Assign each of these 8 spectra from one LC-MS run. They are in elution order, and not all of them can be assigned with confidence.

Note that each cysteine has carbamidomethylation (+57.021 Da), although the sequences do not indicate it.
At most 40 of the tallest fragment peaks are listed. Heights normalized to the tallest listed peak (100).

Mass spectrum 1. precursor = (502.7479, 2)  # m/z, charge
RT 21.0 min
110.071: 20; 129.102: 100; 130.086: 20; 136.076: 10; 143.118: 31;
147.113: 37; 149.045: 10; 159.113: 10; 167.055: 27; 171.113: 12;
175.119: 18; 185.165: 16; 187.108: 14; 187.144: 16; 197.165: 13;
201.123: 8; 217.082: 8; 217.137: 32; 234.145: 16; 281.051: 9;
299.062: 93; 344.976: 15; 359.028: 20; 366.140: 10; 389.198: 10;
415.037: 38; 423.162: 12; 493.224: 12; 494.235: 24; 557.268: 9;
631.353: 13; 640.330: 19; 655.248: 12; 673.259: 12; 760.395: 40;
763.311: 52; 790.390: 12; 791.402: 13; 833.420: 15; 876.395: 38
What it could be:
1) KIDEENEK 0.80
What each peak is: 129.102: y1-H2O, 130.086: y1-NH3, 147.113: y1, 494.235: precursor-NH3 2+, 763.311: y6, 876.395: y7

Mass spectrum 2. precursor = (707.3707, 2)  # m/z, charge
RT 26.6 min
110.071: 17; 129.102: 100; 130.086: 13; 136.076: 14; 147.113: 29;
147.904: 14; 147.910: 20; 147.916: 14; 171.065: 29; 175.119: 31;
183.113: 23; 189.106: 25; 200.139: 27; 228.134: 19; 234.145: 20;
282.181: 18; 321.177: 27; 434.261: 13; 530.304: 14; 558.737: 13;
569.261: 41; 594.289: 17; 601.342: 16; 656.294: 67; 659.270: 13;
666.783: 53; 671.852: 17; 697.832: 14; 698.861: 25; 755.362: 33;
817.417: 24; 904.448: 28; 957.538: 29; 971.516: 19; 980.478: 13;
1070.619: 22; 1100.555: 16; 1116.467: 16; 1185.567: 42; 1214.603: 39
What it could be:
1) AKNEAH[Oxidation]LAELSSK 0.70
What each peak is: 110.071: immonium H, 129.102: y1-H2O, 130.086: y1-NH3, 147.113: y1, 183.113: b2-NH3, 200.139: b2, 234.145: y2, 321.177: y3, 434.261: y4, 671.852: y12 2+, 698.861: precursor-NH3 2+, 971.516: y9, 980.478: b9, 1100.555: y10, 1214.603: y11

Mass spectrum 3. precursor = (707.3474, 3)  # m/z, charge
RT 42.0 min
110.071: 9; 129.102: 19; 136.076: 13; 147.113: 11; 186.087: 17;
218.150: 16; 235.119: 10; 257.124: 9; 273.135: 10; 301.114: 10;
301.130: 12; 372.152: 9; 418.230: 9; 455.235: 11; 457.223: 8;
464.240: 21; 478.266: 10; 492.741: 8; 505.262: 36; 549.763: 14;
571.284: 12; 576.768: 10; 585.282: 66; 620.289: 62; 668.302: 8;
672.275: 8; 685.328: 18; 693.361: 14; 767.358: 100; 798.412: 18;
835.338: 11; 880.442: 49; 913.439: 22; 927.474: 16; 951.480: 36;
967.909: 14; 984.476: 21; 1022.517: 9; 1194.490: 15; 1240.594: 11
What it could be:
1) KDQQANIDANAALFN[Deamidated]SAEAK 0.99
Modified residues: deamidation on N15
Chemical formula: C89H142N26O34
Backbone bonds with an ion: 14 of 19
Species: Sulfurospirillum multivorans
What each peak is: 129.102: y1-H2O, 147.113: y1, 186.087: AN internal, 218.150: y2, 257.124: QQ internal, 301.114: DAN internal, 372.152: DQQ internal, 418.230: y4, 457.223: b8 2+, 492.741: b9 2+, 505.262: y5, 549.763: b10 2+, 571.284: b5, 576.768: b11-NH3 2+, 585.282: b11 2+, 620.289: y6, 668.302: b6-NH3, 685.328: b6, 767.358: y7, 798.412: b7, 880.442: y8, 913.439: b8, 951.480: y9, 984.476: b9, 1022.517: y10, 1240.594: b12

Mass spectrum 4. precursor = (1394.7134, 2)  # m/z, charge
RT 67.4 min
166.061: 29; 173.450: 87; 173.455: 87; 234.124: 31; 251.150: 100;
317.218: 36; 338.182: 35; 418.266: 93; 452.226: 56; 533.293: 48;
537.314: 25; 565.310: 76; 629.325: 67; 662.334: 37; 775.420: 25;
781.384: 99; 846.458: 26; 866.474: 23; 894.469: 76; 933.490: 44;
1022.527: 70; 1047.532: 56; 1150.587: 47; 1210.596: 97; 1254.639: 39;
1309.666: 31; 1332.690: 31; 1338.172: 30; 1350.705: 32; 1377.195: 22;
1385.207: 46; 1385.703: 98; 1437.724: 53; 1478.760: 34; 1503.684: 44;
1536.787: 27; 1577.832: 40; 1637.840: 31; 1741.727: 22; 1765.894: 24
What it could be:
1) IHSNITDLQQTVQVYNSALEDTAVK picked at isotope +1 0.99
Modified residues: none
Chemical formula: C120H195N33O43
Backbone bonds with an ion: 20 of 24
Species: Sulfurospirillum multivorans
What each peak is: 251.150: b2, 317.218: y3, 338.182: b3, 418.266: y4, 452.226: b4, 533.293: y5, 537.314: a5, 565.310: b5, 662.334: y6, 775.420: y7, 781.384: b7, 846.458: y8, 866.474: a8, 894.469: b8, 933.490: y9, 1022.527: b9, 1047.532: y10, 1150.587: b10, 1210.596: y11, 1309.666: y12, 1332.690: b12-H2O, 1350.705: b12, 1385.207: precursor-H2O 2+, 1385.703: precursor-NH3 2+, 1437.724: y13, 1478.760: b13, 1536.787: y14, 1577.832: b14, 1637.840: y15, 1765.894: y16

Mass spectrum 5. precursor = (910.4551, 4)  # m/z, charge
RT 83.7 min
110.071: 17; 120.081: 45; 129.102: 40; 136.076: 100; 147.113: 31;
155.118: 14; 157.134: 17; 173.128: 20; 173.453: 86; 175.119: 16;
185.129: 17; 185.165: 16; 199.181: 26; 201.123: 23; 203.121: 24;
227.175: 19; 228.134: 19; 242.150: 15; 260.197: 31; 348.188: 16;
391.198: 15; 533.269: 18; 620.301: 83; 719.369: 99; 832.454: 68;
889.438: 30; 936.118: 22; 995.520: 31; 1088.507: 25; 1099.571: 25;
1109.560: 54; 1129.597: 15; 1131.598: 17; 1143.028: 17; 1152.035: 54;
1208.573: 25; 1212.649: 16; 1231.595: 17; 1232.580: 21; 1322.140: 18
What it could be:
1) VMGNLSDHFGTDASLGKVESEQILNYLVSNAGSGK picked at isotope +1 0.90
Modified residues: none
Chemical formula: C156H249N43O55S
Backbone bonds with an ion: 10 of 34
Species: Sulfurospirillum multivorans
What each peak is: 110.071: immonium H, 120.081: immonium F, 129.102: y1-H2O, 136.076: immonium Y, 147.113: y1, 173.128: LS-CO internal, 199.181: IL-CO internal, 201.123: LS internal, 203.121: a2, 227.175: IL internal, 228.134: NL internal, 242.150: QI internal, 348.188: y4, 391.198: LNY internal, 533.269: y6, 620.301: y7, 719.369: y8, 832.454: y9, 936.118: b26 3+, 995.520: y10, 1109.560: y11, 1143.028: b22-H2O 2+, 1152.035: b22 2+, 1208.573: b23 2+, 1322.140: b25 2+

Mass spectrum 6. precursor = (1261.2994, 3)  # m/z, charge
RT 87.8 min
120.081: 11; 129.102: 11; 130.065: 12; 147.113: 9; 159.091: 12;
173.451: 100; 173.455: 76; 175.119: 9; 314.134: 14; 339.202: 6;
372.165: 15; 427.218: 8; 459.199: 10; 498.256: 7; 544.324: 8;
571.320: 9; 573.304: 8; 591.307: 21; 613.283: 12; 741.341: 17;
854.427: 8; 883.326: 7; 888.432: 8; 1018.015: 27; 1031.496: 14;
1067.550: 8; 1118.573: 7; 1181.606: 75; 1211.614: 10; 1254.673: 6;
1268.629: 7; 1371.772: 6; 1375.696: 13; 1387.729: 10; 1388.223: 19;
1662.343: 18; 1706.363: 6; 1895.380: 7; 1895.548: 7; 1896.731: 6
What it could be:
1) WGQSPFTNITIDWTVPTDLADQIPTSSQHHLFK picked at isotope +1 0.90
Modified residues: none
Chemical formula: C173H254N44O52
Backbone bonds with an ion: 9 of 32
Species: Sulfurospirillum multivorans
What each peak is: 120.081: immonium F, 129.102: y1-H2O, 147.113: y1, 159.091: immonium W, 314.134: PTD internal, 339.202: QIP internal, 372.165: b3, 427.218: PTDL internal, 459.199: b4, 498.256: PTDLA internal, 544.324: y4, 573.304: PFTNI internal, 591.307: y10 2+, 613.283: PTDLAD internal, 1018.015: y18 2+, 1031.496: b9, 1067.550: y19 2+, 1181.606: y10, 1268.629: y22 2+, 1375.696: y24 2+

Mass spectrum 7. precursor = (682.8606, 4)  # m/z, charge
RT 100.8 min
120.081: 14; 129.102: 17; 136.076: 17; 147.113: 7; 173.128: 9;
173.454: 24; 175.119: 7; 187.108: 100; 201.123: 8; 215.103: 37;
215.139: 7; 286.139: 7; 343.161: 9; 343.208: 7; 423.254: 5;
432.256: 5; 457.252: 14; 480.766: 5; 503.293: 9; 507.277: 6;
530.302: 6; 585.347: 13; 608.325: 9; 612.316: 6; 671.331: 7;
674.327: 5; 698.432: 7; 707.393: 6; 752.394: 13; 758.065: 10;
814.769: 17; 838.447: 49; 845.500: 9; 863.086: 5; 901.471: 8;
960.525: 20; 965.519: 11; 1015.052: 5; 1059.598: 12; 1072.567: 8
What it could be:
1) DVAGIQDVKEELEEIVDFLKNPAR picked at isotope +1 0.98
Modified residues: none
Chemical formula: C120H195N31O41
Backbone bonds with an ion: 16 of 23
Species: Sulfurospirillum multivorans
What each peak is: 120.081: immonium F, 175.119: y1, 187.108: a2, 215.103: b2, 286.139: b3, 343.161: b4, 343.208: y3, 423.254: y7 2+, 457.252: y4, 480.766: y8 2+, 530.302: y9 2+, 585.347: y5, 698.432: y6, 758.065: y19 3+, 814.769: y21 3+, 838.447: y22 3+, 845.500: y7, 901.471: y15 2+, 960.525: y8, 965.519: y16 2+, 1015.052: y17 2+, 1059.598: y9, 1072.567: y18 2+

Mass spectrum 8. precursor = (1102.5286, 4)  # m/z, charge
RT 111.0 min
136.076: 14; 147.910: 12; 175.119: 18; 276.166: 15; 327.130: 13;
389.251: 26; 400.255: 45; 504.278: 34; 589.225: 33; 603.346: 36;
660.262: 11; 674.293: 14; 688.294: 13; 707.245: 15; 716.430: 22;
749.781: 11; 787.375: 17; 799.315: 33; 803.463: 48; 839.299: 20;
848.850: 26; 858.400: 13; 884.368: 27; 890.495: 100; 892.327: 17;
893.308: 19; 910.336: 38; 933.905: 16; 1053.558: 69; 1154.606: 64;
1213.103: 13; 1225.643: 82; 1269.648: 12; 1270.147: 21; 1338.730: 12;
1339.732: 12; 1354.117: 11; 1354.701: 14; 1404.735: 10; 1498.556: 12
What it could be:
1) QTNCGYDAPNDFDVVAVLNDAIKGEQCAIATYSSIVDLTR picked at isotope +3 0.90
Modified residues: only the fixed ones
Chemical formula: C188H295N51O67S2
Backbone bonds with an ion: 19 of 39
Species: Sulfurospirillum multivorans
What each peak is: 136.076: immonium Y, 175.119: y1, 276.166: y2, 327.130: b3-NH3, 389.251: y3, 504.278: y4, 589.225: PNDFD internal, 603.346: y5, 688.294: PNDFDV internal, 707.245: b6-NH3, 716.430: y6, 803.463: y7, 839.299: b7, 890.495: y8, 892.327: b8-H2O, 893.308: b8-NH3, 910.336: b8, 1053.558: y9, 1154.606: y10, 1213.103: y22 2+, 1225.643: y11, 1269.648: y23 2+, 1270.147: y23 2+ iso1, 1338.730: y12, 1339.732: y12 iso1, 1354.117: b25 2+, 1354.701: y25 2+, 1498.556: b13

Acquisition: The study covers Sulfurospirillum multivorans and Sulfurospirillum cavolei NBRC 109482. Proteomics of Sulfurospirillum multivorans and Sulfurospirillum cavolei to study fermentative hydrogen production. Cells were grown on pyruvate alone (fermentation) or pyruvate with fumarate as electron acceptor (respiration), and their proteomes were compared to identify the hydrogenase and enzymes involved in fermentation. Sample conditions: material: cells; extract: crude extract, short SDS gel cleanup. Protein digestion was performed with trypsin. The spectra come from Orbitrap Fusion, and fragmentation was by HCD.